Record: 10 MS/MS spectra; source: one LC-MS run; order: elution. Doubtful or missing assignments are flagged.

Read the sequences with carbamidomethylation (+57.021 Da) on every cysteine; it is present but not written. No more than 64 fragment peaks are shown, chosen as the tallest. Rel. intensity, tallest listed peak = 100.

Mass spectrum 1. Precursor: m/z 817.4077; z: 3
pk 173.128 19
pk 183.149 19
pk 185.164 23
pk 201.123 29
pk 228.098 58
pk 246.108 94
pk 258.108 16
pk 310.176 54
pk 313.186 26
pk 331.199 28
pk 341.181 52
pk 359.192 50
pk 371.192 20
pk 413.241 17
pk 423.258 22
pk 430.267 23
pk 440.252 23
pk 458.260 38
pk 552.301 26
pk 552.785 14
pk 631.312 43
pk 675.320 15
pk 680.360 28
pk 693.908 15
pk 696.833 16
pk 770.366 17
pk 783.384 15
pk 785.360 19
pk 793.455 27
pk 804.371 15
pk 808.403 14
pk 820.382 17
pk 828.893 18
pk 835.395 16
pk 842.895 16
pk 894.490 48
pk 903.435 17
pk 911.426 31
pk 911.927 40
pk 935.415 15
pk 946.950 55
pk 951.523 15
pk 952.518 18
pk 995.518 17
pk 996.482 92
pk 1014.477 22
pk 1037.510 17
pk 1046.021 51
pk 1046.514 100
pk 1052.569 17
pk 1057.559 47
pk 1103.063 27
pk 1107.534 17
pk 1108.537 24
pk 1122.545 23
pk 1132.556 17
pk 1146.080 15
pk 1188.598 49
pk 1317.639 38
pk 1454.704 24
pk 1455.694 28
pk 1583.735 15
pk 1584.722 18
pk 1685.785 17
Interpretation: TGSLVVAHTEHEMYTLQELYK selected as M+1, near certain
Formula: C109H169N27O35S
Calculated mass: 2448.1995 Da
Bond coverage: 18 of 20
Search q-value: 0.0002
Measured neutral mass: 2449.201 Da (M+1 peak)
Peak annotations: 173.13 = internal SL-CO, 201.12 = internal SL, 228.10 = b3-H2O, 246.11 = b3, 258.11 = internal QE, 310.18 = y2, 331.20 = a4, 341.18 = b4-H2O, 359.19 = b4, 371.19 = internal LQE, 423.26 = y3, 430.27 = a5, 440.25 = b5-H2O, 458.26 = b5, 552.30 = y4, 631.31 = b12++, 680.36 = y5, 696.83 = b13++, 793.46 = y6, 828.89 = b15++, 842.90 = y13++, 894.49 = y7, 911.43 = y14++, 911.93 = y14++ isotope, 946.95 = y15++, 995.52 = b10, 996.48 = y16++, 1037.51 = y17-NH3++, 1046.02 = y17++, 1046.51 = y17++ isotope, 1057.56 = y8, 1132.56 = b11, 1146.08 = y19++, 1188.60 = y9, 1317.64 = y10, 1454.70 = y11, 1583.74 = y12

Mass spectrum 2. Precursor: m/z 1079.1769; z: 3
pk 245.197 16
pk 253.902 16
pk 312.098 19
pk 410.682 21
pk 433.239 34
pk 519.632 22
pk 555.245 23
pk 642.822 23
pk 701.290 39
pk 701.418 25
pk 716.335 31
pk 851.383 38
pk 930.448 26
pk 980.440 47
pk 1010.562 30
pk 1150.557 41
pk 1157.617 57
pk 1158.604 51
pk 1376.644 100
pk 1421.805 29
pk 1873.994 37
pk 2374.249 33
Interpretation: KLIMNLGYSHPVEMEDPEGIETAMDGQTK selected as M+2, toss-up or KLIMN[+0.9840]LGYSHPVEMEDPEGIETAMDGQTK selected as M+1, long shot
Measured neutral mass: 3234.509 Da (M+2 peak)
Peak annotations (top candidate): 433.24 = y4, 851.38 = y8, 980.44 = y9, 1150.56 = y11, 1157.62 = b10, 1376.64 = y13

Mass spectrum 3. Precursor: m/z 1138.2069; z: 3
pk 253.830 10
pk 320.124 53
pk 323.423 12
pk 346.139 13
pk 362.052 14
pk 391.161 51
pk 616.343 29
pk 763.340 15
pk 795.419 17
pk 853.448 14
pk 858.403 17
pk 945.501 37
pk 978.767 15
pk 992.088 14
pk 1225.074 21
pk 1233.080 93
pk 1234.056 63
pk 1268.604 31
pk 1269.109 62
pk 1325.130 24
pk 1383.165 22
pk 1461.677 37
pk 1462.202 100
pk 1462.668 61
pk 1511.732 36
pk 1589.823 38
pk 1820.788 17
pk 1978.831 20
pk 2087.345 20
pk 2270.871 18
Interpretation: GFDAVGTDLAPANEAYDDYRPLDITDEAAVAR selected as M+1, very likely
Formula: C148H223N39O54
Calculated mass: 3410.5903 Da
Bond coverage: 9 of 31
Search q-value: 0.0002
Measured neutral mass: 3411.599 Da (M+1 peak)
Peak annotations: 320.12 = b3, 391.16 = b4, 616.34 = y6, 795.42 = y14++, 858.40 = b9-H2O, 945.50 = y9, 1233.08 = y22++, 1234.06 = b23++, 1268.60 = y23++, 1269.11 = y23++ isotope, 1325.13 = y24++, 1461.68 = y27++, 1589.82 = y14

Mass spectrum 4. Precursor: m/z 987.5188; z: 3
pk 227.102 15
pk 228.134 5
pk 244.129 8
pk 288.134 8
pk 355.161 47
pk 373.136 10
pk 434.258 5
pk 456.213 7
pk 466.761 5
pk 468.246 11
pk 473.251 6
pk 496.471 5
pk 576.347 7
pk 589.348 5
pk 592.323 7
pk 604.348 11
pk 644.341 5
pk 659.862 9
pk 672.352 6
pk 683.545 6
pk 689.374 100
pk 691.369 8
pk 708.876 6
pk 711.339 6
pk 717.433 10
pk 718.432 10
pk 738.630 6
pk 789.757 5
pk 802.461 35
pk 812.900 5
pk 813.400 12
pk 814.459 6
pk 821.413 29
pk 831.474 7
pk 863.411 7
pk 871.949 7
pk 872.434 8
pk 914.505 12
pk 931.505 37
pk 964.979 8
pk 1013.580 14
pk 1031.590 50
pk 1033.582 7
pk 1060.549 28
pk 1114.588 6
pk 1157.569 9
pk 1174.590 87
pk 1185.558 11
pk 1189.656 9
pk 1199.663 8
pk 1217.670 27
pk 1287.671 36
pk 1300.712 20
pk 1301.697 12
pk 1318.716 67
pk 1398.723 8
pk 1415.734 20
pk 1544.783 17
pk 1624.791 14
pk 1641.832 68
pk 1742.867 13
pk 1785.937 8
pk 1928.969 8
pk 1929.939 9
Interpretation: KGGTFLLNTVWTPEQINEELPASMKR selected as M+1, near certain
Formula: C132H211N35O40S
Calculated mass: 2958.5273 Da
Bond coverage: 16 of 25
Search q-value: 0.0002
Measured neutral mass: 2959.535 Da (M+1 peak)
Peak annotations: 227.10 = internal PE, 228.13 = internal LN, 288.13 = internal WT, 355.16 = internal PEQ, 373.14 = internal NEE, 434.26 = y3, 456.21 = internal TPEQ, 466.76 = b9++, 468.25 = internal PEQI, 473.25 = b5-H2O, 576.35 = a6, 592.32 = y5, 604.35 = b6, 644.34 = y11++, 659.86 = b12++, 672.35 = y6-NH3, 689.37 = y6, 717.43 = b7, 718.43 = b7 isotope, 802.46 = y7, 812.90 = y14-NH3++, 813.40 = y14-NH3++ isotope, 814.46 = b8-NH3, 821.41 = y14++, 831.47 = b8, 871.95 = y15++, 914.51 = b9-H2O, 931.51 = y8, 964.98 = y16++, 1013.58 = b10-H2O, 1031.59 = b10, 1060.55 = y9, 1157.57 = y10-NH3, 1174.59 = y10, 1199.66 = b11-H2O, 1217.67 = b11, 1287.67 = y11, 1300.71 = b12-H2O, 1301.70 = b12-NH3, 1318.72 = b12, 1398.72 = b13-NH3, 1415.73 = y12, 1624.79 = y14-NH3, 1641.83 = y14, 1742.87 = y15, 1785.94 = b16, 1928.97 = y16

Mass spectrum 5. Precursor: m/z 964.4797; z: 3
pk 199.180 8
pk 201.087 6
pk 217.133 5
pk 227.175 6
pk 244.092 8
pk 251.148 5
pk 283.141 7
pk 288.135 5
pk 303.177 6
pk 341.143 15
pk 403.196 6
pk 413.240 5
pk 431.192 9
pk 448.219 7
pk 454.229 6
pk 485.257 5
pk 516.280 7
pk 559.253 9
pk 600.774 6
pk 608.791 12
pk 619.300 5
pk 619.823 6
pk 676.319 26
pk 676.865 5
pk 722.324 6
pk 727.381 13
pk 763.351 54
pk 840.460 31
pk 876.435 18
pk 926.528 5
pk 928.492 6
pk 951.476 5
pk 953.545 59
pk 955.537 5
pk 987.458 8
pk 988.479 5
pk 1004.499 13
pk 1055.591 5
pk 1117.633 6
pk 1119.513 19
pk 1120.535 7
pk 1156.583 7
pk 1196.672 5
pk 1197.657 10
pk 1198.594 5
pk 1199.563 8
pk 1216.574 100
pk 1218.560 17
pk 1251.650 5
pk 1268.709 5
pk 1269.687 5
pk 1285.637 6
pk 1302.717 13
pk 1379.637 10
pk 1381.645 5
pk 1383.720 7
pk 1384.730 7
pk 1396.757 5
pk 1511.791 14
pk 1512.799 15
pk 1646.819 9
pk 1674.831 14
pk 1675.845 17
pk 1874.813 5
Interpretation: ILESFHLLPFADQYPDQLSGGMQQR selected as M+1, near certain
Formula: C130H196N34O39S
Calculated mass: 2889.4120 Da
Bond coverage: 16 of 24
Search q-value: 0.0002
Measured neutral mass: 2890.417 Da (M+1 peak)
Peak annotations: 199.18 = a2, 227.18 = b2, 244.09 = internal DQ, 251.15 = internal HL, 303.18 = y2, 341.14 = internal PDQ, 431.19 = internal PFAD, 454.23 = internal PDQL, 559.25 = internal PFADQ, 608.79 = y11++, 619.30 = y5, 676.32 = y6, 727.38 = b6, 763.35 = y7, 840.46 = b7, 876.44 = y8, 953.55 = b8, 987.46 = y9-NH3, 1004.50 = y9, 1119.51 = y10, 1197.66 = b10, 1216.57 = y11, 1268.71 = b11, 1379.64 = y12, 1383.72 = b12, 1384.73 = b12 isotope, 1511.79 = b13, 1512.80 = b13 isotope

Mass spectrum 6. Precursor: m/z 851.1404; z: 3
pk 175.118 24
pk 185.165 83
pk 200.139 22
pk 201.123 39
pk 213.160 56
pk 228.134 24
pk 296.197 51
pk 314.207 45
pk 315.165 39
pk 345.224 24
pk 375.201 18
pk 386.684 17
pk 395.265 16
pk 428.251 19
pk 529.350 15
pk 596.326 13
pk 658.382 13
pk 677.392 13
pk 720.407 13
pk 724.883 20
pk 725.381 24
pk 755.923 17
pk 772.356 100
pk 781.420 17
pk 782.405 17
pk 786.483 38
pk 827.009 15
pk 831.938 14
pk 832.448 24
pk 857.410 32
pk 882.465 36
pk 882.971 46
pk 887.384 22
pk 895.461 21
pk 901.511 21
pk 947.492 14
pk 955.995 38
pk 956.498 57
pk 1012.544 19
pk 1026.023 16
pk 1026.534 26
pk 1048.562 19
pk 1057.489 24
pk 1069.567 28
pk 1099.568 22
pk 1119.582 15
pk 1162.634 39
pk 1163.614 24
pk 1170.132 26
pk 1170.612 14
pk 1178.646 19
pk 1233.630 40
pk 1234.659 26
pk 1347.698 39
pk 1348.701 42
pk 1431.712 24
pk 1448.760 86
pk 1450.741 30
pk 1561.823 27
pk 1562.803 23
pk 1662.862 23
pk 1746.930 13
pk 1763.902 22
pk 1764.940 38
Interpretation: LVTVNLFTTITNANFDKEAIVAR selected as M+1, near certain
Formula: C115H188N30O35
Calculated mass: 2549.3853 Da
Bond coverage: 18 of 22
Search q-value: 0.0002
Measured neutral mass: 2550.399 Da (M+1 peak)
Peak annotations: 175.12 = y1, 185.17 = a2, 200.14 = internal NL-CO, 201.12 = internal VT, 213.16 = b2, 228.13 = internal NL, 296.20 = b3-H2O, 314.21 = b3, 315.17 = internal TVN, 345.22 = y3, 375.20 = internal NLF, 395.27 = b4-H2O, 428.25 = internal TVNL, 529.35 = y5, 658.38 = y6, 724.88 = y13++, 725.38 = y13++ isotope, 781.42 = y14++, 786.48 = y7, 831.94 = y15++, 882.47 = y16++, 882.97 = y16++ isotope, 901.51 = y8, 947.49 = y17-NH3++, 956.00 = y17++, 956.50 = y17++ isotope, 1012.54 = y18++, 1048.56 = y9, 1069.57 = y19++, 1162.63 = y10, 1347.70 = y12, 1348.70 = y12 isotope, 1431.71 = y13-NH3, 1448.76 = y13, 1561.82 = y14, 1662.86 = y15, 1746.93 = b16-H2O, 1763.90 = y16, 1764.94 = b16

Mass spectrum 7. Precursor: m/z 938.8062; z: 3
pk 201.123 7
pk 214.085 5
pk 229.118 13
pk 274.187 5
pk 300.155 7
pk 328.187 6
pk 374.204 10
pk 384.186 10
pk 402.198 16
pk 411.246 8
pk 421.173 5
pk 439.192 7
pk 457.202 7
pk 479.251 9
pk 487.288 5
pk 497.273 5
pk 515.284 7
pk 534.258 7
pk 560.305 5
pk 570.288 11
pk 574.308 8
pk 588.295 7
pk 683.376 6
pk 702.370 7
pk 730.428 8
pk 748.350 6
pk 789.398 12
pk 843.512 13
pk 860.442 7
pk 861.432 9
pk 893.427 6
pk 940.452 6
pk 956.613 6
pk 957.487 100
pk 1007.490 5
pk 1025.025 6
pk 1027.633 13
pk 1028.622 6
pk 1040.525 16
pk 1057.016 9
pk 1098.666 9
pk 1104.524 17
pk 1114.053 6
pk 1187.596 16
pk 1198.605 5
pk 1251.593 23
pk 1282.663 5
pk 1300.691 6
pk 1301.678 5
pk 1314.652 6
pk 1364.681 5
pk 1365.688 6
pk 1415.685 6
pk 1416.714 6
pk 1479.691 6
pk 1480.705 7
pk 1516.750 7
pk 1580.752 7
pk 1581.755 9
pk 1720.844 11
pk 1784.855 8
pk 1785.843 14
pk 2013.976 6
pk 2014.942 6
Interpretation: SVSGSGLIVDIGFTDIFM[+15.9949]PASQYHVR selected as M+2, near certain
Formula: C126H194N32O39S
Calculated mass: 2811.3902 Da
Bond coverage: 14 of 25
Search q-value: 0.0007
Measured neutral mass: 2813.397 Da (M+2 peak)
Peak annotations: 201.12 = internal DI-CO, 229.12 = internal DI, 274.19 = y2, 328.19 = internal IVD, 384.19 = internal PASQ, 411.25 = y3, 421.17 = internal GFTD, 457.20 = b6-H2O, 479.25 = y8++, 560.31 = a7, 570.29 = b7-H2O, 574.31 = y4, 588.30 = b7, 683.38 = b8-H2O, 702.37 = y5, 789.40 = y6, 860.44 = y7, 940.45 = y8-NH3, 957.49 = y8, 1040.53 = y9-CH4SO, 1104.52 = y9, 1187.60 = y10-CH4SO, 1251.59 = y10, 1364.68 = y11, 1365.69 = y11 isotope, 1479.69 = y12, 1480.71 = y12 isotope, 1516.75 = y13-CH4SO, 1580.75 = y13, 1581.76 = y13 isotope, 1720.84 = y15-CH4SO, 1784.86 = y15

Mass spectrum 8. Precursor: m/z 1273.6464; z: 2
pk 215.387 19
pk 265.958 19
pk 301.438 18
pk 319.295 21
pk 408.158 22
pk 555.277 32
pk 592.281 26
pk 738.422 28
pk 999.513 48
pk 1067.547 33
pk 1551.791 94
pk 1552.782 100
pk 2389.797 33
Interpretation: AFMELLTGMPENVLPLYAYSASK selected as M+1, toss-up
Measured neutral mass: 2545.278 Da (M+1 peak)
Peak annotations: 408.16 = internal FME, 555.28 = y5, 592.28 = b5, 999.51 = y9, 1551.79 = y14, 1552.78 = y14 isotope

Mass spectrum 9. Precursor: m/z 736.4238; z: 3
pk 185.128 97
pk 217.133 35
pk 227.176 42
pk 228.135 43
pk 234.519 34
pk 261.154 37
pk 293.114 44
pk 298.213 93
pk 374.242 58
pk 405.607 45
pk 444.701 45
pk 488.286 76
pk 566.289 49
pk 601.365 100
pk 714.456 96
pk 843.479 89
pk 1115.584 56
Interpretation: IALLGFGTIGTGVYELINLNK selected as M+1, very likely
Formula: C103H168N24O29
Calculated mass: 2205.2409 Da
Bond coverage: 8 of 20
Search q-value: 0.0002
Measured neutral mass: 2206.250 Da (M+1 peak)
Peak annotations: 185.13 = b2, 227.18 = internal LL, 228.14 = internal IN, 261.15 = y2, 293.11 = internal YE, 298.21 = b3, 374.24 = y3, 488.29 = y4, 601.37 = y5, 714.46 = y6, 843.48 = y7

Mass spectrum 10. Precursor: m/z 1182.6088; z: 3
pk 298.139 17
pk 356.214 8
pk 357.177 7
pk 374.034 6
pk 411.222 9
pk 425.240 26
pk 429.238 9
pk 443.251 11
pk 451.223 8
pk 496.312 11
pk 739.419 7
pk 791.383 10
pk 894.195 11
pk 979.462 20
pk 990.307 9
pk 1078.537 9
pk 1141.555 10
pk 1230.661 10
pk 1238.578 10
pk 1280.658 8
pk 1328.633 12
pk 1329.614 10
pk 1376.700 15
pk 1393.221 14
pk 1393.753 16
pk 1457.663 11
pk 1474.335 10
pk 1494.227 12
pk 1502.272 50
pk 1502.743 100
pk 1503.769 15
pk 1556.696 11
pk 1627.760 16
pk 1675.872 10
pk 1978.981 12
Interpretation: LIESVPAGATAATGLDVLTHAVESYVSTGNNPFSR selected as M+1, very likely
Formula: C155H246N42O53
Calculated mass: 3543.7845 Da
Bond coverage: 10 of 34
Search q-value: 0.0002
Measured neutral mass: 3544.805 Da (M+1 peak)
Peak annotations: 356.21 = b3, 425.24 = b4-H2O, 429.24 = internal IESV, 443.25 = b4, 451.22 = internal YVST, 791.38 = y7, 979.46 = y9, 1078.54 = y10, 1328.63 = y12, 1457.66 = y13, 1502.27 = y30++, 1627.76 = y15, 1978.98 = y18

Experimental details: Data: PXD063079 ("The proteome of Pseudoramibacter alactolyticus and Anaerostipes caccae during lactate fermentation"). The study covers Anaerostipes caccae and Pseudoramibacter alactolyticus. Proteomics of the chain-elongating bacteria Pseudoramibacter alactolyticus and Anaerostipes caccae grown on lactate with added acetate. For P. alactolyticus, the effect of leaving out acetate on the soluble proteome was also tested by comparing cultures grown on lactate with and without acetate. Experimental condition: material: cells; time: mid-exponential phase. Proteolysis: trypsin. Which instrument and fragmentation? Q Exactive and HCD.